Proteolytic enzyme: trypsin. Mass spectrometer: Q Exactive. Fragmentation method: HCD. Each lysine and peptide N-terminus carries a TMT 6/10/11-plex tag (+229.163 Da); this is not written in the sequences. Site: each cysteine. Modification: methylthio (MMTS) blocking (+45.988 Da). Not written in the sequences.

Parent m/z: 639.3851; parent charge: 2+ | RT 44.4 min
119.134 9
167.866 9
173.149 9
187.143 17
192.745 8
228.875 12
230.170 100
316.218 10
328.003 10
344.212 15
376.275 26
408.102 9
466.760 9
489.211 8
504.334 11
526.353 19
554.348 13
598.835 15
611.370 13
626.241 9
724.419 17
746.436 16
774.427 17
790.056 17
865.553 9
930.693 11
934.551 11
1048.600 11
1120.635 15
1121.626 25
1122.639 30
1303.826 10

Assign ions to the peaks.
230.170 intact tag, 316.218 a2, 344.212 b2, 376.275 y1, 504.334 y2, 526.353 a4, 554.348 b4, 611.370 b5, 724.419 y4, 746.436 a6, 774.427 b6, 934.551 y6

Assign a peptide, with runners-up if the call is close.
GGPLGYQK (confident, 98%)

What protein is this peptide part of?
ADAMTS like 4 (ADAMTSL4, G1SEC6), residues 459 to 466.